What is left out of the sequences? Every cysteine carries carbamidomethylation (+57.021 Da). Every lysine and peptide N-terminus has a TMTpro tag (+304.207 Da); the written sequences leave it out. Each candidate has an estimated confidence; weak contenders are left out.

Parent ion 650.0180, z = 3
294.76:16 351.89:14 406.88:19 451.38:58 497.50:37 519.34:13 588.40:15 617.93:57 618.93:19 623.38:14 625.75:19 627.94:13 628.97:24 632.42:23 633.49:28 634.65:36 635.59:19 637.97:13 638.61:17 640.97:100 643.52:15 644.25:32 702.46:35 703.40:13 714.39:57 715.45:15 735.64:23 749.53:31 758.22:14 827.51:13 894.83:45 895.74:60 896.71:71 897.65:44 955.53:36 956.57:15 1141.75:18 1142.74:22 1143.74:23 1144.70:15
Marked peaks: {"y2++": 294.76, "y4++": 351.89, "y1": 451.38, "y6++": 497.50, "y2": 588.40, "y8++": 617.93, "b8-H2O++": 643.52, "p-H2O+++": 644.25, "y4": 702.46, "y4 isotope": 703.40, "b3": 714.39, "b3 isotope": 715.45, "b10++": 749.53, "b4": 827.51, "b5": 955.53, "b5 isotope": 956.57}
Best candidate: MYDLQYQGGHK - confident, 99%
Modifications: only the fixed ones | Formula: C75[13C]14H136N18[15N]4O24S | Calculated monoisotopic mass: 1947.0170 Da | Precursor error: +7.8 ppm | Matched intensity: 40% | Cleavages seen: 6 of 10 | Source protein: E3 SUMO-protein ligase CBX4 (CBX4, O00257) | Observed mass: 1947.032 Da

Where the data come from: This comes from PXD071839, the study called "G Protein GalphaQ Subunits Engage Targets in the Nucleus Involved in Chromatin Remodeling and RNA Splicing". Sampled organism(s): Homo sapiens. Sample details: strain: HEK293A; material: cells; extract: streptavidin pulldown of biotinylated proteins; multiplexed conditions: Galphaq(Q209L)-TurboID, Galphaq(wild type)-TurboID, TurboID-CaaX control. Protease used: trypsin. Spectra were acquired by CID fragmentation; the instrument was Orbitrap Fusion. Fragment tolerance: 0.5 m/z.